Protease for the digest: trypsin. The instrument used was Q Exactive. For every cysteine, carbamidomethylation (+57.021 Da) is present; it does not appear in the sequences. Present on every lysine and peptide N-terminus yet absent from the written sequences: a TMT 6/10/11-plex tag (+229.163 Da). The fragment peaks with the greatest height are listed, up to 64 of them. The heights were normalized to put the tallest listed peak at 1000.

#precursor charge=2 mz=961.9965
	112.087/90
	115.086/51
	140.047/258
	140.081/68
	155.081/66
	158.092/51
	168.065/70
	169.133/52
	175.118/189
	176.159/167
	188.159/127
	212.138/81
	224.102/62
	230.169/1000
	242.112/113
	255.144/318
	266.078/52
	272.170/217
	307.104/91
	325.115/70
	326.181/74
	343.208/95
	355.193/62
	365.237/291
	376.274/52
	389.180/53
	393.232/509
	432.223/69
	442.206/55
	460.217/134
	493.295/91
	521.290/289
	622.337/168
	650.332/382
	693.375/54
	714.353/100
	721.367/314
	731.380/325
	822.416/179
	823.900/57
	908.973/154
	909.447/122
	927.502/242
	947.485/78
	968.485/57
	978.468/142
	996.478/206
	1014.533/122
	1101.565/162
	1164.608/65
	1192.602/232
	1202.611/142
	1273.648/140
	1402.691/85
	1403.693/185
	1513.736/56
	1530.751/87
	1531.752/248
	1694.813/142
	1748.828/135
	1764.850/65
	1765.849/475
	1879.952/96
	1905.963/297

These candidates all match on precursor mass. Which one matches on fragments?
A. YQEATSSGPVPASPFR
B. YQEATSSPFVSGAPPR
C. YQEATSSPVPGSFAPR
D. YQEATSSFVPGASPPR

Option C.

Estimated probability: 99%
Assigned peaks: 112.087 = imm(R-NH3), 155.081 = int. PG, 158.092 = y1-NH3, 175.118 = y1, 224.102 = int. PGS-H2O, 230.169 = whole tag, 242.112 = int. PGS, 255.144 = y2-NH3, 272.170 = y2, 326.181 = y3-NH3, 343.208 = y3, 365.237 = a1, 389.180 = int. PGSF, 393.232 = b1, 460.217 = int. PGSFA, 493.295 = a2, 521.290 = b2, 622.337 = a3, 650.332 = b3, 693.375 = a4, 714.353 = y7-NH3, 721.367 = b4, 731.380 = y7, 822.416 = b5, 909.447 = b6, 927.502 = y9, 968.485 = a7, 978.468 = b7-H2O, 996.478 = b7, 1014.533 = y10, 1101.565 = y11, 1164.608 = a9, 1192.602 = b9, 1202.611 = y12, 1273.648 = y13, 1402.691 = y14, 1530.751 = y15